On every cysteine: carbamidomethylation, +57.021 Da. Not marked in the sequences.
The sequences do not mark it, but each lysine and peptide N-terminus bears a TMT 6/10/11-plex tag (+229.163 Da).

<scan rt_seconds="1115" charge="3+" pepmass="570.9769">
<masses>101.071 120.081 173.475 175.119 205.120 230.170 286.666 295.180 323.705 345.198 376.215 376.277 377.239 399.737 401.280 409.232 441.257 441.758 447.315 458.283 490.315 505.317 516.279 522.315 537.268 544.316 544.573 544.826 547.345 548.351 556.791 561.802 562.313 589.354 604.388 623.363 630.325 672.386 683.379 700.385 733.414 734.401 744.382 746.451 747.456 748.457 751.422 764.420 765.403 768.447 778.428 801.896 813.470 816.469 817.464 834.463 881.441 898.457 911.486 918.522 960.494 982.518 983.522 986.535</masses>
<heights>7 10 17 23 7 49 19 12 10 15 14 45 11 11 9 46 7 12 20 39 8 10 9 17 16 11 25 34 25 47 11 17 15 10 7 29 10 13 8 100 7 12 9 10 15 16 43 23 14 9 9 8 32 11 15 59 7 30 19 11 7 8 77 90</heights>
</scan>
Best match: DINQIM[+15.9949]QTLPHR
Conf.: 99%
PTMs: oxidation on M6
Elemental formula: C70[13C]4H124N21[15N]O22S
Calculated mass: 1709.9086 Da
Mass error: +0.2 ppm
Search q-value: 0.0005
Neutral mass: 1709.909 Da
Order taken from the database: N3-Q4, P10-H11
Annotated peaks:
m/z 700.39: b(4)
m/z 834.46: y(7)-CH4SO
m/z 230.17: intact tag
m/z 409.23: y(3)
m/z 751.42: y(6)
m/z 458.28: b(2)
m/z 813.47: b(5)
m/z 898.46: y(7)
m/z 623.36: y(5)
m/z 175.12: y(1)
m/z 522.32: y(4)
m/z 345.20: b(1)
m/z 376.22: y(6) 2+
m/z 672.39: a(4)
m/z 734.40: y(6)-NH3
m/z 205.12: y(3) 2+
m/z 733.41: y(6)-H2O
m/z 101.07: imm. Q

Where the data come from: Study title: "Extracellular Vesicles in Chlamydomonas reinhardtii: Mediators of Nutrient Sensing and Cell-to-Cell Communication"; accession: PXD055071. Organism(s): Chlamydomonas reinhardtii. The sample: material: extracellular vesicles from culture medium. For digestion, trypsin was used. The mass spectrometer used was Orbitrap Fusion, with HCD as the fragmentation method.